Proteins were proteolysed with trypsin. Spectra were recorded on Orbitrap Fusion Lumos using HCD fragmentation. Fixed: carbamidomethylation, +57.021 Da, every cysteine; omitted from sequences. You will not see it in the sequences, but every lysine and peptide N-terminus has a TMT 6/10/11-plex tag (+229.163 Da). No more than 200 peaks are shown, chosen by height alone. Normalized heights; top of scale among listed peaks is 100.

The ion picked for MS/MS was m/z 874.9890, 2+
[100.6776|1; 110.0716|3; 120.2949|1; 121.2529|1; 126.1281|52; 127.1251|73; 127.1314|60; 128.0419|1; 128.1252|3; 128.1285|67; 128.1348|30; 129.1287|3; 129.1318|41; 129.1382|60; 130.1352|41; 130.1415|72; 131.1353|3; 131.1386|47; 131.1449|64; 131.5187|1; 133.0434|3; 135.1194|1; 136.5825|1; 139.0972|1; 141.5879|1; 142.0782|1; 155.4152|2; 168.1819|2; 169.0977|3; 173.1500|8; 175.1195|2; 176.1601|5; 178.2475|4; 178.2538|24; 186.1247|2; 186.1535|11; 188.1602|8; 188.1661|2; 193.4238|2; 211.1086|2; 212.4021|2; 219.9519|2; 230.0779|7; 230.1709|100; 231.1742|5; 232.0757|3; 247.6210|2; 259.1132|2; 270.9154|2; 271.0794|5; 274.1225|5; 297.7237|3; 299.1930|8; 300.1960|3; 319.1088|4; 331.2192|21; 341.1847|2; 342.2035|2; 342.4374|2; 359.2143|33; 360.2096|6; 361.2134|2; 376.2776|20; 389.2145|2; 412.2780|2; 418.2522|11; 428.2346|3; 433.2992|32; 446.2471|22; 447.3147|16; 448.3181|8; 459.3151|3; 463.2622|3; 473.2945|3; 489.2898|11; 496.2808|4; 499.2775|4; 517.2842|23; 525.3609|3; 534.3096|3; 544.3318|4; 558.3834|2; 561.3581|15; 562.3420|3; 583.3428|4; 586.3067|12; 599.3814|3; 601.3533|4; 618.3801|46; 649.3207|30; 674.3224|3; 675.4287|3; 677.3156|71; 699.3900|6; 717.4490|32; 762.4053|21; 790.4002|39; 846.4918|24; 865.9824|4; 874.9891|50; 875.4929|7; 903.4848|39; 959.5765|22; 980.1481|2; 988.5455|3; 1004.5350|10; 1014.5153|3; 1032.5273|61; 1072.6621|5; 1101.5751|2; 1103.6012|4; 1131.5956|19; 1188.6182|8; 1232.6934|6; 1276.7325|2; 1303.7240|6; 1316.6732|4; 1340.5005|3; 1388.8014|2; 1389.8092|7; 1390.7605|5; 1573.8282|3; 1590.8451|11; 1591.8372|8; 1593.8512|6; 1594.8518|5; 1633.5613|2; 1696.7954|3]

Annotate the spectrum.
[(126.1281, "tag reporter"), (127.1251, "tag reporter"), (127.1314, "tag reporter"), (128.1252, "tag reporter"), (128.1285, "tag reporter"), (128.1348, "tag reporter"), (129.1287, "tag reporter"), (129.1318, "tag reporter"), (129.1382, "tag reporter"), (130.1352, "tag reporter"), (130.1415, "tag reporter"), (131.1353, "tag reporter"), (131.1386, "tag reporter"), (131.1449, "tag reporter"), (133.0434, "imm. C(cam)"), (230.1709, "tag ion"), (231.1742, "tag ion isotope"), (232.0757, "AC internal"), (274.1225, "CI internal"), (319.1088, "SAC internal"), (331.2192, "a1"), (342.2035, "LEV internal"), (359.2143, "b1"), (376.2776, "y1"), (418.2522, "a2"), (428.2346, "b2-18"), (433.2992, "y2"), (446.2471, "b2"), (489.2898, "a3"), (499.2775, "b3-18"), (517.2842, "b3"), (544.3318, "y3-17"), (561.3581, "y3"), (601.3533, "y4-17"), (618.3801, "y4"), (649.3207, "a4"), (677.3156, "b4"), (717.4490, "y5"), (762.4053, "a5"), (790.4002, "b5"), (846.4918, "y6"), (865.9824, "prec-18^2"), (874.9891, "prec^2"), (875.4929, "a6"), (903.4848, "b6"), (959.5765, "y7"), (1004.5350, "a7"), (1014.5153, "b7-18"), (1032.5273, "b7"), (1072.6621, "y8"), (1103.6012, "a8"), (1131.5956, "b8"), (1188.6182, "b9"), (1232.6934, "y9"), (1303.7240, "y10"), (1316.6732, "b10"), (1390.7605, "y11")]

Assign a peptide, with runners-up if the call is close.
{"ESACILEVGQGK": "99%"}

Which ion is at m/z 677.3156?
m/z 677.3156 is b4: the first 4 residues (ESAC), charge 1+.

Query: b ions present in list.
b1, b2, b3, b4, b5, b6, b7, b8, b9 and b10.

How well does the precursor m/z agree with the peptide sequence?
Computed m/z 874.9845, giving +5.2 ppm error.